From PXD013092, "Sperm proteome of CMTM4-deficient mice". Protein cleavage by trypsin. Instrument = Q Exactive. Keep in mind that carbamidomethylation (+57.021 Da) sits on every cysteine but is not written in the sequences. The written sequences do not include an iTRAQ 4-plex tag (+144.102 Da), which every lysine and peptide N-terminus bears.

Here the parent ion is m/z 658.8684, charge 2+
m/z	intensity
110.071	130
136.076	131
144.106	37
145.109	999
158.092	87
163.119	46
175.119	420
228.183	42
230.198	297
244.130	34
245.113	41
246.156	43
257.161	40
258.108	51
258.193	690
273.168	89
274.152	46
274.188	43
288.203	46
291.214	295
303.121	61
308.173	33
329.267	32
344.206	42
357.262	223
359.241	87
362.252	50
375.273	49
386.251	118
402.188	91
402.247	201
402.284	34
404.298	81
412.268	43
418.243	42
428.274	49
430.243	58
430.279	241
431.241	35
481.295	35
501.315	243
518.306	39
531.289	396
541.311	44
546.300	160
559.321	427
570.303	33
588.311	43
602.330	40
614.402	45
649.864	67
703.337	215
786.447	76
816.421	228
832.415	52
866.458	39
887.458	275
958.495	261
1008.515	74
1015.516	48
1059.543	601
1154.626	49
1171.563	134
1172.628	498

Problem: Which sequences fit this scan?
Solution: LTAALGDEQVR
P(correct): 99%

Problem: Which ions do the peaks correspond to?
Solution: 145.109 [intact tag] | 158.092 [y1-NH3+] | 175.119 [y1+] | 230.198 [a1+] | 244.130 [internal-TAA] | 257.161 [y2-NH3+] | 258.108 [internal-EQ] | 258.193 [b1+] | 274.188 [y2+] | 359.241 [b2+] | 402.247 [y3+] | 402.284 [a3+] | 412.268 [b3-H2O+] | 430.279 [b3+] | 501.315 [b4+] | 531.289 [y4+] | 614.402 [b5+] | 649.864 [precursor-H2O++] | 703.337 [y6+] | 786.447 [b7+] | 816.421 [y7+] | 887.458 [y8+] | 958.495 [y9+] | 1059.543 [y10+]

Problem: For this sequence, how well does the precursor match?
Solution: A theoretical m/z of 658.8682 puts the error at +0.4 ppm.